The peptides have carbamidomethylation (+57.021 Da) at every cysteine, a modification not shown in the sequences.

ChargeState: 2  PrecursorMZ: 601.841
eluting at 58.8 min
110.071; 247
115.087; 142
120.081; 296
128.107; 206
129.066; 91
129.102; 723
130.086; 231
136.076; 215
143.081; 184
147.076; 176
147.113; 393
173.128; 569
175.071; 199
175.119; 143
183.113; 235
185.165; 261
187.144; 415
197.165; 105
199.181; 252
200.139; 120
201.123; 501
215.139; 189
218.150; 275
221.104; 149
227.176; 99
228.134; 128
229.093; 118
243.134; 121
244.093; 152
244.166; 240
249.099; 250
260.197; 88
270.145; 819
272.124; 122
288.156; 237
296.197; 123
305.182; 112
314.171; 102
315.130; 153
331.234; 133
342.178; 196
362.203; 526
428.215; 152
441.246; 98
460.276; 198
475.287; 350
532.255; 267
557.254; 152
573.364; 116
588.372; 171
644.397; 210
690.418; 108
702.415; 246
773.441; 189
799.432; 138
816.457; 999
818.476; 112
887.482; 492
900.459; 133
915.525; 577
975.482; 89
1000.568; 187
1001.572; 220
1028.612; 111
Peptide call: SSLVNNLIGSAK (prob. 99%)
Formula: C51H91N15O18
Intensity explained: 47%
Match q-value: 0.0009
Order not shown by the fragments: none
Fragment assignments:
ion	m/z
y1-H2O	129.102
y1-NH3	130.086
a2	147.076
y1	147.113
b2	175.071
y2-H2O	200.139
y2-NH3	201.123
y2	218.150
b3-H2O	270.145
b3	288.156
y3	305.182
int NNL	342.178
y4	362.203
int LVNN	441.246
y5	475.287
y6	588.372
y7	702.415
y8-NH3	799.432
y8	816.457
y9	915.525
y10	1028.612

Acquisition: Peptides were produced with trypsin as the protease. MS2 spectra: HCD, acquired on Orbitrap Exploris 480.